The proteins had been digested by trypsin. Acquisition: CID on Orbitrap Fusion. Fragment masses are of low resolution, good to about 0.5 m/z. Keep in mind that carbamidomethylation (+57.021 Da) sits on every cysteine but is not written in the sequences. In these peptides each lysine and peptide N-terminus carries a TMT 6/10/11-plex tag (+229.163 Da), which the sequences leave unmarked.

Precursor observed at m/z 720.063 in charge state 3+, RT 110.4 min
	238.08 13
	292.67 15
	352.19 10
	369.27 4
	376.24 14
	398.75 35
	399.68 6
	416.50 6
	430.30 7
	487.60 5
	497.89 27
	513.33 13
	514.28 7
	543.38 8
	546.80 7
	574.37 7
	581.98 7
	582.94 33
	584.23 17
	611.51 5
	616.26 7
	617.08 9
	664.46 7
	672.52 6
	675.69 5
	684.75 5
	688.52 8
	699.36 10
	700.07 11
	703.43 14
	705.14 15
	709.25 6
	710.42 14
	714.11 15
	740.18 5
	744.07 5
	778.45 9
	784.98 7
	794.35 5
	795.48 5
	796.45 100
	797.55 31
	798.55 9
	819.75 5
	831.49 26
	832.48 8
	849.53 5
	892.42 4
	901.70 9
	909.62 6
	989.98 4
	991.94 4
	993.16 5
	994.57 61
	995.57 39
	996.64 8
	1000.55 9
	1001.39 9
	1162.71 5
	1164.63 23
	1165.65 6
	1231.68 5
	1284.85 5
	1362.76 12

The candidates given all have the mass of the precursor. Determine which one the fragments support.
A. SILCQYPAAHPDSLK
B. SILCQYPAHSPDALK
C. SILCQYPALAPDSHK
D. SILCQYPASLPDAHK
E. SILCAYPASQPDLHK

D: SILCQYPASLPDAHK.

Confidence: high
Ion assignments:
m/z 376.24: y1
m/z 513.33: y2
m/z 584.23: y3
m/z 292.67: y3^2+
m/z 699.36: y4
m/z 796.45: y5
m/z 398.75: y5^2+
m/z 909.62: y6
m/z 1164.63: y9
m/z 582.94: y9^2+
m/z 664.46: y10^2+
m/z 430.30: b2
m/z 543.38: b3
m/z 703.43: b4
m/z 352.19: b4^2+
m/z 831.49: b5
m/z 994.57: b6
m/z 497.89: b6^2+
m/z 1162.71: b8
m/z 581.98: b8^2+
m/z 1362.76: b10
m/z 778.45: y5-H2O
m/z 1231.68: b9-H2O
m/z 714.11: precursor-H2O^3+
m/z 797.55: y5 iso1
m/z 832.48: b5 iso1
m/z 995.57: b6 iso1
m/z 1165.65: y9 iso1